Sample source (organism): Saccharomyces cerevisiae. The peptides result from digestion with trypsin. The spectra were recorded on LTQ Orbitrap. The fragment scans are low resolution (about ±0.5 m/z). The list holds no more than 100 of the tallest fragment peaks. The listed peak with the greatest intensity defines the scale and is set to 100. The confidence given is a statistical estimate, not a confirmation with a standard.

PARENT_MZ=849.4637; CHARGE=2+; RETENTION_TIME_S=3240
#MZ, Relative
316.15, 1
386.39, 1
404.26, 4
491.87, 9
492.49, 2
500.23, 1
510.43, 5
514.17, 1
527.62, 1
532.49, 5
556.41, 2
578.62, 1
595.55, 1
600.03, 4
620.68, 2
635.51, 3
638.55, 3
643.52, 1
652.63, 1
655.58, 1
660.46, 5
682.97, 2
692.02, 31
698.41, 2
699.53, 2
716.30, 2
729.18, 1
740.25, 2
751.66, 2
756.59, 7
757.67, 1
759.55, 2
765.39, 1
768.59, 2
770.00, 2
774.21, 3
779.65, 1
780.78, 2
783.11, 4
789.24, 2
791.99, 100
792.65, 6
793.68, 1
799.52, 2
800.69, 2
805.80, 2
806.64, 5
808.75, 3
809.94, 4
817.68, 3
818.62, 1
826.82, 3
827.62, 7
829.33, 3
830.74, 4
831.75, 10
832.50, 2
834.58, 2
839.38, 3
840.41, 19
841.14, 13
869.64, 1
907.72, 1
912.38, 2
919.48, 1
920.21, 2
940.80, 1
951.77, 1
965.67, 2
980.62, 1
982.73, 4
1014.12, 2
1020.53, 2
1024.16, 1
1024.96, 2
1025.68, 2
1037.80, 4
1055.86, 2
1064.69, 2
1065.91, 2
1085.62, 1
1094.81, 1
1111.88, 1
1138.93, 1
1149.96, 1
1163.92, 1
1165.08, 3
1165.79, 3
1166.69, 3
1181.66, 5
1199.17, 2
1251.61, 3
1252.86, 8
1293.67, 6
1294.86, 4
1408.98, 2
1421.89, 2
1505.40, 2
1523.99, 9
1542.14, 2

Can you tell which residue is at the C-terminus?
Arginine [R].

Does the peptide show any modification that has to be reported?
Nope.

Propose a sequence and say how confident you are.
DAEIASEITIQPVRR (confident, 99%)

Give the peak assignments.
982.73 = y(8), 491.87 = y(8) 2+, 600.03 = y(10) 2+ +SE, 635.51 = y(11) 2+ +A, 692.02 = y(12) 2+ +I, 756.59 = y(13) 2+ +E, 791.99 = y(14) 2+ +A, 829.33 = b(8), 1523.99 = b(14), 510.43 = y(4)-NH3, 965.67 = y(8)-NH3, 1181.66 = y(10)-NH3, 698.41 = b(7)-H2O, 840.41 = prec-H2O 2+

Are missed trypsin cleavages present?
Cleavage did not occur after R14; the total is 1.